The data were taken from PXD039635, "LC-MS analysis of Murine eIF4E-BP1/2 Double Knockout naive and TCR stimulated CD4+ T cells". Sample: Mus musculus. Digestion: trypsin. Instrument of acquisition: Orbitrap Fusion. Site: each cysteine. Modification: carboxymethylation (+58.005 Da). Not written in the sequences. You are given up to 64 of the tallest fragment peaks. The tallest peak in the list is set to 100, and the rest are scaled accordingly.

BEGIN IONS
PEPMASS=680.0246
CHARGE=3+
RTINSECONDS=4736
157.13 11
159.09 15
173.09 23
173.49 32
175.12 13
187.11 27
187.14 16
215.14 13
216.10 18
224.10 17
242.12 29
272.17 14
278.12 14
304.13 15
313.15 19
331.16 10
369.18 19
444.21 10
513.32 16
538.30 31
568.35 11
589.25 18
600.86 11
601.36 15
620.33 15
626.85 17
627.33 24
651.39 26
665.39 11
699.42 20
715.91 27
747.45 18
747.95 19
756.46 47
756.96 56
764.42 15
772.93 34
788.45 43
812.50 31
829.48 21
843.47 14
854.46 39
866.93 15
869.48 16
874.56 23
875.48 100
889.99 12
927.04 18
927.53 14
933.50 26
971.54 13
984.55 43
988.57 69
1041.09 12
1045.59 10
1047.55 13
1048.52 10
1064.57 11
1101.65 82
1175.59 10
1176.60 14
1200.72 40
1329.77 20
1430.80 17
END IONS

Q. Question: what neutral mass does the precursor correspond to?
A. With 1.00728 as the proton mass, (m/z − 1.00728) × 3 = 2037.052 Da.

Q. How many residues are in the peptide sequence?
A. It has 18 residues.

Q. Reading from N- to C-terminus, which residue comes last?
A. It is arginine (R).

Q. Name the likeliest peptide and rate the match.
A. ATSAYNTEVLLSHLSYLR
Assignment confidence: 0.99

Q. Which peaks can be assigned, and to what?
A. {"y1": 175.12, "y4": 538.30, "y5": 651.39, "y6": 788.45, "y7": 875.48, "y8": 988.57, "y9": 1101.65, "y10": 1200.72, "y10^2": 600.86, "y11": 1329.77, "y11^2": 665.39, "y12^2": 715.91, "y13^2": 772.93, "y14^2": 854.46, "y15^2": 889.99, "y16^2": 933.50, "b2": 173.09, "b4": 331.16, "y8-17": 971.54, "y13-17^2": 764.42, "b3-18": 242.12, "b4-18": 313.15, "b16-18^2": 866.93, "int. NT": 216.10, "int. YN": 278.12, "int. NTEV": 444.21, "y10^2 M+1": 601.36}

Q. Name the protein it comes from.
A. Friend leukemia integration 1 transcription factor (Fli1, P26323), residues 178 to 195.